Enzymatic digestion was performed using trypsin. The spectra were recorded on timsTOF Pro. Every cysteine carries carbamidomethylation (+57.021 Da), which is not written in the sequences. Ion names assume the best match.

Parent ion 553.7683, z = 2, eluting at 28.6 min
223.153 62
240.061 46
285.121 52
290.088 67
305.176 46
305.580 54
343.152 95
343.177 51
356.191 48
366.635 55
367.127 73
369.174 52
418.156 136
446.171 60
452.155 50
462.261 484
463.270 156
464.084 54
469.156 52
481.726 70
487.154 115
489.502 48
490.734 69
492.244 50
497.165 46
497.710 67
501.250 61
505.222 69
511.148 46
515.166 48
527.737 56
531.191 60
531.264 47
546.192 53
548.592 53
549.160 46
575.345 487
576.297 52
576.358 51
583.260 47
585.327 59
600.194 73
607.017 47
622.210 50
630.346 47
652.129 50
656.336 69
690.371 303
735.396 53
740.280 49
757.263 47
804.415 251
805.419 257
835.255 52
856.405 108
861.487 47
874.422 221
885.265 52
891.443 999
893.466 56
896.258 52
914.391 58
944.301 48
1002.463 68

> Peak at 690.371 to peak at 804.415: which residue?
Gap 114.044: asparagine (N), residue mass 114.043.

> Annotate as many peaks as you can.
462.261 y4+, 575.345 y5+, 690.371 y6+, 804.415 y7+, 891.443 y8+, 874.422 y8-NH3+, 501.250 y9-H2O++, 515.166 b5-NH3+, 805.419 y7+ iso1

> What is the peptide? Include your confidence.
1. SQSNDLSSLR [confident, 99%]

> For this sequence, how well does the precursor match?
The calculated m/z is 553.7755, so the error is -12.9 ppm.

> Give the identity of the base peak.
The m/z 891.443 peak is y8+, meaning the last 8 residues (SNDLSSLR), charge 1+.

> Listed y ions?
y4, y5, y6, y7 and y8.